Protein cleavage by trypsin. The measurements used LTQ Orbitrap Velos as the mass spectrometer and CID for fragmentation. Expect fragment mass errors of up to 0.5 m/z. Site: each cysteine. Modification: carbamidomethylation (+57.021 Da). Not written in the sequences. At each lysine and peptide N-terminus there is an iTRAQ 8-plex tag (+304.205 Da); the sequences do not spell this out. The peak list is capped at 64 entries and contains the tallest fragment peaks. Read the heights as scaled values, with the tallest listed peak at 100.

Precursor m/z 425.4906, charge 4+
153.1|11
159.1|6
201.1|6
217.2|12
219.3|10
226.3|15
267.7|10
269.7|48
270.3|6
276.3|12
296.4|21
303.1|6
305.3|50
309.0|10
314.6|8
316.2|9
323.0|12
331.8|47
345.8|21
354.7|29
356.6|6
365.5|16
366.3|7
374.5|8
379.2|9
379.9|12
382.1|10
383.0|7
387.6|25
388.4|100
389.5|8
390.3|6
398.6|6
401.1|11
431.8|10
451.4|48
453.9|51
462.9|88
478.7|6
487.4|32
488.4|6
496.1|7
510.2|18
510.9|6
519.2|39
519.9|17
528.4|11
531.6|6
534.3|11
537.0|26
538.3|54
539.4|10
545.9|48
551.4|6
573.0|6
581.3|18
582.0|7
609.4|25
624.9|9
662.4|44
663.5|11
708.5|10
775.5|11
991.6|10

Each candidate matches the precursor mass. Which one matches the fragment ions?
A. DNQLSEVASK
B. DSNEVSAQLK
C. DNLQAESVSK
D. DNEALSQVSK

Final answer: A, DNQLSEVASK.

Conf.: high, 99%
Assignments: y1 (451.4) | y1++ (226.3) | y2 (538.3) | y2++ (269.7) | y3 (609.4) | y3++ (305.3) | y4 (708.5) | y6++ (462.9) | y7++ (519.2) | b2 (534.3) | b3 (662.4) | b4 (775.5) | b5++ (431.8) | b6 (991.6) | b7++ (545.9) | b8++ (581.3) | b9++ (624.9) | b6-H2O++ (487.4) | b7-H2O++ (537.0) | y2 isotope (539.4) | b3 isotope (663.5)